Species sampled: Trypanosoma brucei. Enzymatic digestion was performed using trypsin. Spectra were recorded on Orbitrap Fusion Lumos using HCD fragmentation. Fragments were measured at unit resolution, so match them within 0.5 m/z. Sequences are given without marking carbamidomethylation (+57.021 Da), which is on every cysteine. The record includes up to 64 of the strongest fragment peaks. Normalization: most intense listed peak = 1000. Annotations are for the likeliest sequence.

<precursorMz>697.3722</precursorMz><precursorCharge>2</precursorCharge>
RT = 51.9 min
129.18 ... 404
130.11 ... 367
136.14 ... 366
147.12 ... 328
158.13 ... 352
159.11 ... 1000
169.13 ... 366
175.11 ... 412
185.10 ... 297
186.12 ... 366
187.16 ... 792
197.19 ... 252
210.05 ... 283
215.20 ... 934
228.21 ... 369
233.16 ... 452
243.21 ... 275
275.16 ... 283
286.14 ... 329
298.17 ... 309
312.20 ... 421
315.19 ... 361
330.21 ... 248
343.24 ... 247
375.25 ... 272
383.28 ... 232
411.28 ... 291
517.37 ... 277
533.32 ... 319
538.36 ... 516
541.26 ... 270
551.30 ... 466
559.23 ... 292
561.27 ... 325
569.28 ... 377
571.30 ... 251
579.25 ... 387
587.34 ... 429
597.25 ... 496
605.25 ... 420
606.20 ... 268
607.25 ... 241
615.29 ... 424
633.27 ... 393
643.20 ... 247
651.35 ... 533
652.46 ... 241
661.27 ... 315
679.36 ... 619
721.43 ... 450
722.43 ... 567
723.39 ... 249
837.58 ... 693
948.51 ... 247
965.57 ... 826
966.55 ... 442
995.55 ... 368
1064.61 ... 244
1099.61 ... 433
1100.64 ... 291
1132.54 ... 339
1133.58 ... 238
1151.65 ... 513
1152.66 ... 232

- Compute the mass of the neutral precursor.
  The neutral mass is 1392.730 Da, from (m/z − 1.00728) × 2.

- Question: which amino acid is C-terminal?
  The residue is arginine (R).

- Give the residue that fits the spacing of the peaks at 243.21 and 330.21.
  With a residue mass of 87.03, serine (S) matches the gap of 87.00.

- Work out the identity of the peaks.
  Imm-Y 136.14, y1 175.11, a2 215.20, b2 243.21, b3-H2O 312.20, b3 330.21, y3 375.25, b4-H2O 411.28, y4 538.36, y5 651.35, y5+i 652.46, y6 722.43, y6+i 723.39, y7 837.58, y8-NH3 948.51, y8 965.57, y8+i 966.55, y9 1064.61, y10 1151.65, y10+i 1152.66

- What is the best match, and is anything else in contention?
  1. ELSVQDAIYTVR	99%

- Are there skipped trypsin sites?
  Count: 0.

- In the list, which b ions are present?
  b2 and b3.